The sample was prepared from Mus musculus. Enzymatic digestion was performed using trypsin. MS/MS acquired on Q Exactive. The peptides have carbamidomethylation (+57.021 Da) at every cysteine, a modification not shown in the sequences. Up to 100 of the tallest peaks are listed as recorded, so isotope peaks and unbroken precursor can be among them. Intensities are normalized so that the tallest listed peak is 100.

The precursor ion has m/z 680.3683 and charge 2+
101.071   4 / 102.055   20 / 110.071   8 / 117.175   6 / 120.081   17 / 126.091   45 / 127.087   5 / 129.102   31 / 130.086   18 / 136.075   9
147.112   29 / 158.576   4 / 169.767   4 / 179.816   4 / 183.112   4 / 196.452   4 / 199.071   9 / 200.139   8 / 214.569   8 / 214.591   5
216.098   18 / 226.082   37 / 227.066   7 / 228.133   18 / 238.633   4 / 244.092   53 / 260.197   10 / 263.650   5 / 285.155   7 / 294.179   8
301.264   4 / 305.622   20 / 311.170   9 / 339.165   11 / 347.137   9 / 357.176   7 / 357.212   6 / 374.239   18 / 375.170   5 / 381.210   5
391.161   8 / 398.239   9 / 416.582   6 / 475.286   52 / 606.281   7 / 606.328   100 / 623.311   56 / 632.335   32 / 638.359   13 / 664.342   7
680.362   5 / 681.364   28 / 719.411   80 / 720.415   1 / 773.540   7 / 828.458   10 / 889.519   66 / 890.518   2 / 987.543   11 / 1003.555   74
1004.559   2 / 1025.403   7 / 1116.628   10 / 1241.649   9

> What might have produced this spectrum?
1. ENLNK[+42.0106]LMTNLK [99%]

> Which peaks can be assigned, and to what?
102.055 -> a1; 126.091 -> immonium K(ac)-NH3; 129.102 -> y1-H2O; 130.086 -> y1-NH3; 147.112 -> y1; 200.139 -> int. NL-CO; 216.098 -> a2; 226.082 -> b2-H2O; 227.066 -> b2-NH3; 228.133 -> int. NL; 244.092 -> b2; 260.197 -> y2; 285.155 -> int. NK[+42.0106]; 339.165 -> b3-H2O; 347.137 -> int. MTN; 357.176 -> b3; 357.212 -> y3-NH3; 374.239 -> y3; 398.239 -> int. LNK[+42.0106]; 475.286 -> y4; 606.328 -> y5; 623.311 -> b5-H2O; 719.411 -> y6; 720.415 -> y6 iso1; 889.519 -> y7; 890.518 -> y7 iso1; 1003.555 -> y8; 1004.559 -> y8 iso1

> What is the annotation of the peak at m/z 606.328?
m/z 606.328 is due to y5, that is, the last 5 residues (MTNLK), charge 1+.

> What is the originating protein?
Myosin-4 (Myh4, Q5SX39), residues 657 to 667 (other genes whose proteins hold it: 1).

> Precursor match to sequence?
-0.5 ppm, based on a calculated m/z of 680.3687.

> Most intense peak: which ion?
The identity of the m/z 606.328 peak is y5: the last 5 residues (MTNLK), charge 1+.